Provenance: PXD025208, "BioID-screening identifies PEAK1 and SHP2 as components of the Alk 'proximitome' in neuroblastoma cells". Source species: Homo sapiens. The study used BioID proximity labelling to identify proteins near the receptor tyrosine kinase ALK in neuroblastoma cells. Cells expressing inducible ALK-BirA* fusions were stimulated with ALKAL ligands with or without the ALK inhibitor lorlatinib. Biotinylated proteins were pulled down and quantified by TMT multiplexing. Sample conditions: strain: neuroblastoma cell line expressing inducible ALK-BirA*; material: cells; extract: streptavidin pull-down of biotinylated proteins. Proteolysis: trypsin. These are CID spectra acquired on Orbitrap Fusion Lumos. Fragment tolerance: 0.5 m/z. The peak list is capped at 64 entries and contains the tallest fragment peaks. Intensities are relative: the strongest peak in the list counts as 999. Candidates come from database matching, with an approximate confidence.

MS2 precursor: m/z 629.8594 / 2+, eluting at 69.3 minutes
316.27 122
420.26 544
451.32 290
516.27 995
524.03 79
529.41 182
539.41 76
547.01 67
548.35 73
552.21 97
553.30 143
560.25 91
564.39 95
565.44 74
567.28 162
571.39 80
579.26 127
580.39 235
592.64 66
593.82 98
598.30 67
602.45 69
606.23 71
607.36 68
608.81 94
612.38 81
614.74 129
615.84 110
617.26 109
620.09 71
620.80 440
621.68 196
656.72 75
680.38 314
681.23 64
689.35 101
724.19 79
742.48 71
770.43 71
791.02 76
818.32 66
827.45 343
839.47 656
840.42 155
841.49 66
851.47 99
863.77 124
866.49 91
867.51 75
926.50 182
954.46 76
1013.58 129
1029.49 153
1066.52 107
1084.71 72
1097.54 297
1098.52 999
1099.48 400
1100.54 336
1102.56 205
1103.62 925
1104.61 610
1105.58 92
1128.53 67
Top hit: [TMTpro]-DFIFVSAR
Est. probability: 99%
Molecular formula: C53[13C]7H92N12[15N]2O15
Precursor mass error: +0.0 ppm
Matched intensity: 27%
Backbone bonds with an ion: 7 of 7
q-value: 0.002
From protein: Phosphatidylinositol 3,4,5-trisphosphate 5-phosphatase 2 (INPPL1, O15357)
Measured neutral mass: 1257.704 Da
Order not shown by the fragments: none
Peak annotations:
420.26	b1+
539.41	a2+
567.28	b2+
579.26	y5+
620.80	parent-H2O++
680.38	b3+
681.23	b3+ isotope
827.45	b4+
839.47	y7+
840.42	y7+ isotope
926.50	b5+
1013.58	b6+
1066.52	b7-H2O+
1084.71	b7+